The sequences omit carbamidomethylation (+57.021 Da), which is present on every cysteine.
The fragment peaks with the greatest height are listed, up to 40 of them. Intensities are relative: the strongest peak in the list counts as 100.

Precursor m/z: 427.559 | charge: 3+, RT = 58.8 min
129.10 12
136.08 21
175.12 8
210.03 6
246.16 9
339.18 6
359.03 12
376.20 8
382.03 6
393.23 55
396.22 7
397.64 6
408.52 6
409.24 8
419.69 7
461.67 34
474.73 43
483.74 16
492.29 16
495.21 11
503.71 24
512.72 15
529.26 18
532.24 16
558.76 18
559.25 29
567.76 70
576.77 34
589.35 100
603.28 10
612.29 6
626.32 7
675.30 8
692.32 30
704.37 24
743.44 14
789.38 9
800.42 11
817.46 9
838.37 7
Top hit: YGDKIDPVFAR
Confidence: secure, 99%
Backbone bonds with an ion: 6 of 10 | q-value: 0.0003 | Source protein: HVA22-like protein (CHLRE_03g177500v5, A8IDS5) | Protein positions: 100-110 | Order not fixed by the main ion series: Y1-K4, F9-A10
Fragment assignments:
- imm Y, 136.08
- y_1, 175.12
- y_3-NH3, 376.20
- y_3, 393.23
- y_4, 492.29
- y_5, 589.35
- b_6-NH3, 675.30
- b_6, 692.32
- y_6, 704.37
- b_7, 789.38
- y_7, 817.46

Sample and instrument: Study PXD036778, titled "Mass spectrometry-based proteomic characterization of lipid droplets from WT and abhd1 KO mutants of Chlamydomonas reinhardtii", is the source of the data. The sample was prepared from Chlamydomonas reinhardtii. The sample: material: isolated lipid droplets; treatment: nitrogen starvation; genotype: abhd1-1 knockout. Proteins were subjected to digestion with trypsin. Instrument of acquisition: Q Exactive HF.